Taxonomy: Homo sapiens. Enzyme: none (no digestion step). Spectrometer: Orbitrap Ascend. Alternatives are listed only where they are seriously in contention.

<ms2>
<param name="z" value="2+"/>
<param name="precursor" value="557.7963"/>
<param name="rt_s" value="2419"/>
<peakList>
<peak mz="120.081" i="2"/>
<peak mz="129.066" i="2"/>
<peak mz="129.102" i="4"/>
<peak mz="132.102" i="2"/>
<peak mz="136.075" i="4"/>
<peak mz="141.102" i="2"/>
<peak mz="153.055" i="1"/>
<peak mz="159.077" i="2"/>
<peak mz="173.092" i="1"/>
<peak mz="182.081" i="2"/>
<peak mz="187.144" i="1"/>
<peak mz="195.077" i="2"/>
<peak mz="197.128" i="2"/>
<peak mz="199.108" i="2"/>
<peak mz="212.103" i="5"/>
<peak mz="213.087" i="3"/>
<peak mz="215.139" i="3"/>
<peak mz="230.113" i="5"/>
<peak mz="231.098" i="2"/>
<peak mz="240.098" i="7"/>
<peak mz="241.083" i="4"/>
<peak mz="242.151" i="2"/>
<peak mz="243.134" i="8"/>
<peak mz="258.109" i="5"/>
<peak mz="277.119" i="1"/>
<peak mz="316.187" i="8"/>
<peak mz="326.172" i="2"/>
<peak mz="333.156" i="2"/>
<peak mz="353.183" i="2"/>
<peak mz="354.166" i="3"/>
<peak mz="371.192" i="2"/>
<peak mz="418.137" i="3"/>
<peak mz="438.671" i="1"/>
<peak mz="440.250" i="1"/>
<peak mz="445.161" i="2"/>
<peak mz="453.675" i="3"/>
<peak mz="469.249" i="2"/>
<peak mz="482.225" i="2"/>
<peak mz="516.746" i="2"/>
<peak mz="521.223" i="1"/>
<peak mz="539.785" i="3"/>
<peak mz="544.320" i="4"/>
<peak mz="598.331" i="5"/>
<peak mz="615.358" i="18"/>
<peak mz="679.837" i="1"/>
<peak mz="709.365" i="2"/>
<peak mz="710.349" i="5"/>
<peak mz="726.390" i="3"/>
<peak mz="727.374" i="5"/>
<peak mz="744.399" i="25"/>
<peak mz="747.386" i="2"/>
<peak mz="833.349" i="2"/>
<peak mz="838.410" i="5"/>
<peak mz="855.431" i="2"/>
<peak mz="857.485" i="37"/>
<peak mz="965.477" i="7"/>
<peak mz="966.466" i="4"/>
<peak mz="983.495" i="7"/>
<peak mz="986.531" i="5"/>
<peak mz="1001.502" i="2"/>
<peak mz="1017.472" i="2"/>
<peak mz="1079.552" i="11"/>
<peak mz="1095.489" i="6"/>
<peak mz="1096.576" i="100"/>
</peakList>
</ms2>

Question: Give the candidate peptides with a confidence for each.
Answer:
* QELEARQQL - firm

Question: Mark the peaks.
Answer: y1 (132.102), a2 (230.113), b2-H2O (240.098), b2-NH3 (241.083), y2-H2O (242.151), y2-NH3 (243.134), b2 (258.109), b3-H2O (353.183), b3-NH3 (354.166), b3 (371.192), b4-H2O (482.225), y4 (544.320), y5-NH3 (598.331), y5 (615.358), b6-H2O (709.365), b6-NH3 (710.349), y6-H2O (726.390), b6 (727.374), y6 (744.399), b7-NH3 (838.410), b7 (855.431), y7 (857.485), b8-H2O (965.477), b8-NH3 (966.466), b8 (983.495), y8 (986.531)

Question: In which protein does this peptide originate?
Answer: AT-rich interactive domain-containing protein 3A (ARID3A, Q99856), residues 19 to 27.